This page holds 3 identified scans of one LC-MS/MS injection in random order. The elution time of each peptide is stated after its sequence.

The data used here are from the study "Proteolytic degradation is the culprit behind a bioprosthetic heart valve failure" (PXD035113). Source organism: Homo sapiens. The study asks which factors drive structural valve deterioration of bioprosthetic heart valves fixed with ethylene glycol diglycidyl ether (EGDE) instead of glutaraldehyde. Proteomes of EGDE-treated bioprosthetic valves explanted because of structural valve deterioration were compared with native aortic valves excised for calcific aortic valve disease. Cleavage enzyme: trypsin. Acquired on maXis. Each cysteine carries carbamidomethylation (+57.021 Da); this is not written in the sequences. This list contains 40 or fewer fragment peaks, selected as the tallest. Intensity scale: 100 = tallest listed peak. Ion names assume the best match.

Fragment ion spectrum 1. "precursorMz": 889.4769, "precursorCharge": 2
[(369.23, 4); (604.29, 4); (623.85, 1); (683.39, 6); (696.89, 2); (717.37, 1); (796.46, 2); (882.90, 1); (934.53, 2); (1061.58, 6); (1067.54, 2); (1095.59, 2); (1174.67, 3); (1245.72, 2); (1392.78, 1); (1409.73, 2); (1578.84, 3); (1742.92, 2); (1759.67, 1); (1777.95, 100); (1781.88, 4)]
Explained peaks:
mz,ion
1777.95,precursor
683.39,y6
1061.58,y9
604.29,b5
369.23,y3
1578.84,y13
1174.67,y10
1409.73,b12
696.89,y12^2
796.46,y7
1095.59,b9
1245.72,y11
717.37,b6
1392.78,y12
Match: AQWFAIQHISLNPPR
Probability: 99%
Retention time: 32.5 min

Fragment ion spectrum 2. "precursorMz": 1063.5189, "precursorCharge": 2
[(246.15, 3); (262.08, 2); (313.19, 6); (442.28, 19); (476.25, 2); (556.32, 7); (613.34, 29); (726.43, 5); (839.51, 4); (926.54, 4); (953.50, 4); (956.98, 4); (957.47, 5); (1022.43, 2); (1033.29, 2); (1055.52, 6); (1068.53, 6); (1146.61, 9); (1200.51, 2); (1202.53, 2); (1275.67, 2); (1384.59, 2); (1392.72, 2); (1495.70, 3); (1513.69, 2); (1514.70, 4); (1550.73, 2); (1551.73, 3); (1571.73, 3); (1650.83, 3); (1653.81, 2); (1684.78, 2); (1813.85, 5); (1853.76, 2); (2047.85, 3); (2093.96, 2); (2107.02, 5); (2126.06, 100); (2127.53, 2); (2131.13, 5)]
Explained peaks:
mz,ion
613.34,y6
442.28,y4
1146.61,y11
556.32,y5
313.19,b3
1813.85,y16
726.43,y7
926.54,y9
956.98,y17^2
839.51,y8
1495.70,b13-H2O
476.25,b4
1513.69,b13
1684.78,b15
1275.67,y12
1200.51,b10
Match: NVVYTCNEGYSLIGNPVAR
Probability: 99%
Retention time: 28.4 min

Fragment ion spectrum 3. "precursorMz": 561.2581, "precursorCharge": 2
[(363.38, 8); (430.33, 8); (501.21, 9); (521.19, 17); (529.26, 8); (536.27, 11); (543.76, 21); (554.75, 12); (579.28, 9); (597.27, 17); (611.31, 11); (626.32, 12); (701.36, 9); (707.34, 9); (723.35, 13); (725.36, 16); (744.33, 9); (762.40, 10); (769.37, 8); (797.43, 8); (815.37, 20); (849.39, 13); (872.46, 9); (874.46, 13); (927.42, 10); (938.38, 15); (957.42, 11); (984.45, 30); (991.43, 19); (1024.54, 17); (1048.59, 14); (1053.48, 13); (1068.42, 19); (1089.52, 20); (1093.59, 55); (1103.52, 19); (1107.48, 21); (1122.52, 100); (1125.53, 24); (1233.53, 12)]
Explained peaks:
mz,ion
984.45,y9
815.37,b8
597.27,b6
725.36,y6
927.42,y8
744.33,b7
Match: HGDSVTFACK
Probability: 99%
Retention time: 9.8 min